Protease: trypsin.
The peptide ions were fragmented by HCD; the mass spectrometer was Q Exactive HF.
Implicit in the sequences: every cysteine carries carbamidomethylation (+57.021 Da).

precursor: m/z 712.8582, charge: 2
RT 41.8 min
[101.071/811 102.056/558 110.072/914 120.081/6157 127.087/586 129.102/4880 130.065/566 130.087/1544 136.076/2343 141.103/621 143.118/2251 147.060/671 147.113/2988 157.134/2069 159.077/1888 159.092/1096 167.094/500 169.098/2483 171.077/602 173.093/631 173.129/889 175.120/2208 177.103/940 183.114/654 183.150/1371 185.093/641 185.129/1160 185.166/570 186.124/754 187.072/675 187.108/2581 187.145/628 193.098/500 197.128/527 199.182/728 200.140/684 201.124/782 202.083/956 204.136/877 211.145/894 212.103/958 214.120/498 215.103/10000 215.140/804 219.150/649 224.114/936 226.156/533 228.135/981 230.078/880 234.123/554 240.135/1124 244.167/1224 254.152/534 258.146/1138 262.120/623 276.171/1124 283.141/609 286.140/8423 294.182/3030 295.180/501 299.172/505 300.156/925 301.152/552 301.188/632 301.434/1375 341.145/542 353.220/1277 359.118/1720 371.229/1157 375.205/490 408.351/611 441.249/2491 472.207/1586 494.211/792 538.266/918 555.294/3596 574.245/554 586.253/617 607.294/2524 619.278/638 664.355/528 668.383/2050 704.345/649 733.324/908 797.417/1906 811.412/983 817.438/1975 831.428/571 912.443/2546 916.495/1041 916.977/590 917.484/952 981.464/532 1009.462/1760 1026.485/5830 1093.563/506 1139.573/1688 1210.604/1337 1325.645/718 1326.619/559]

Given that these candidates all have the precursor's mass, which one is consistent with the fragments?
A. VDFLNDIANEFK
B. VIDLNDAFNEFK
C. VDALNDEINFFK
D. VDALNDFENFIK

Choice C (VDALNDEINFFK). The matched b and y ions number 5 for A, 3 for B, 13 for C and 9 for D.

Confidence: 0.99
Peak identities: y1 (147.113) | y2 (294.182) | y3 (441.249) | y4 (555.294) | y5 (668.383) | y6 (797.417) | y7 (912.443) | y8 (1026.485) | y9 (1139.573) | y10 (1210.604) | y11 (1325.645) | b2 (215.103) | b3 (286.140) | y1-H2O (129.102) | y1-NH3 (130.087) | y2-H2O (276.171) | y4-NH3 (538.266) | y8-NH3 (1009.462) | a2 (187.108) | a3 (258.146) | precursor-NH3^2 (704.345) | AL-CO internal (157.134) | DA-CO internal (159.077) | AL internal (185.129) | DA internal (187.072) | LN-CO internal (200.140) | ND-CO internal (202.083) | LN internal (228.135) | ND internal (230.078) | NF-CO internal (234.123) | NF internal (262.120) | ALN internal (299.172) | DAL internal (300.156) | NDE internal (359.118) | INF internal (375.205) | LNDE internal (472.207) | immonium E (102.056) | immonium F (120.081)